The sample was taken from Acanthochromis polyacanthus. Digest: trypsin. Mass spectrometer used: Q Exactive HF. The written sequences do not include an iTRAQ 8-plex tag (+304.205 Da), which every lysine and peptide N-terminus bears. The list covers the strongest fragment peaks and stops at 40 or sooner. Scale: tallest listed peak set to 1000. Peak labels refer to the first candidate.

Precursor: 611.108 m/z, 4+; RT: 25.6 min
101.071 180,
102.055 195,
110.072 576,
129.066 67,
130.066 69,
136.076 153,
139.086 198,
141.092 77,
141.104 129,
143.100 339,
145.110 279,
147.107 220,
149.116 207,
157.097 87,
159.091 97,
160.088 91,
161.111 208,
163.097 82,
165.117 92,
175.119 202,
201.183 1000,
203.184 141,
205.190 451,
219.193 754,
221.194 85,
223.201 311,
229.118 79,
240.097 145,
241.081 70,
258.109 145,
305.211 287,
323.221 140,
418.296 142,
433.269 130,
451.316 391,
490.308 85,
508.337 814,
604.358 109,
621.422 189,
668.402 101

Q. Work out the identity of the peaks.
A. imm Q at 101.071 | imm E at 102.055 | tag ion at 305.211 | b1+ at 433.269 | y1+ at 451.316 | b3++ at 490.308 | y2+ at 508.337 | b5++ at 604.358 | y3+ at 621.422

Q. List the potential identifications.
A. QNKLDQVEQELGK
Est. probability: 0.99